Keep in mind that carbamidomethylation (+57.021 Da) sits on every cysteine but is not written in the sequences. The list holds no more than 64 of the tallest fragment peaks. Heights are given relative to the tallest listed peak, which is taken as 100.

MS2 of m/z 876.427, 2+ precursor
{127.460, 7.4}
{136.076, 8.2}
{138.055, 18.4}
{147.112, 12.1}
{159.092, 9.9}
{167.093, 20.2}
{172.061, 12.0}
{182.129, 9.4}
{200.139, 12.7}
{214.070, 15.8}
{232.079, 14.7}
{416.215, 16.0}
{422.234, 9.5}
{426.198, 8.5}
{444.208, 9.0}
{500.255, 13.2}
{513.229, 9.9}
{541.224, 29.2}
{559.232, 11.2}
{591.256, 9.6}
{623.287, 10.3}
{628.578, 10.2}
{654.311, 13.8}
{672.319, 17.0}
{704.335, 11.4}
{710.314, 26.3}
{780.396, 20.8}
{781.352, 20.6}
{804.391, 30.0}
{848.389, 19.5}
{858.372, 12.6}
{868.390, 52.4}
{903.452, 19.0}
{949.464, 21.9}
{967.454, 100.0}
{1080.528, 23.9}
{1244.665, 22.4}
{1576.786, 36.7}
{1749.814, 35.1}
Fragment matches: 147.112 is y1 | 416.215 is a5 | 426.198 is b5-H2O | 444.208 is b5 | 541.224 is b6-H2O | 559.232 is b6 | 623.287 is y6 | 654.311 is b7-H2O | 672.319 is b7 | 710.314 is y7 | 781.352 is y8 | 804.391 is y16++ | 868.390 is y9 | 903.452 is y10-CH4SO | 967.454 is y10 | 1080.528 is y11
Best candidate: SGEGLDLIVSASGTGNM(ox)K (95%)
Formula: C71H122N20O29S | Bonds covered: 10 of 17 | Observed mass: 1750.839 Da | Stretches of unproven order: S1-G2, E3-L5, G13-M17

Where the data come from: Source organism: Flavobacterium johnsoniae. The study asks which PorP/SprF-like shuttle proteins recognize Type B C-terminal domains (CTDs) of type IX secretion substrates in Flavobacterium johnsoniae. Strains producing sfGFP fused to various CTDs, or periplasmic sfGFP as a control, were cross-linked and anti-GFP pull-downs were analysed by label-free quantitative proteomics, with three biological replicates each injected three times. Recorded for this sample: strain: CJ1827 (streptomycin-resistant derivative of ATCC 17061); material: cell lysate; medium: Casitone Yeast Extract (CYE); extract: anti-GFP co-immunoprecipitation after DSSO cross-linking. Enzymatic digestion was performed using trypsin. These spectra were measured on Q Exactive Plus. Where isotope peaks gave a fragment's charge, it was converted to its singly charged m/z.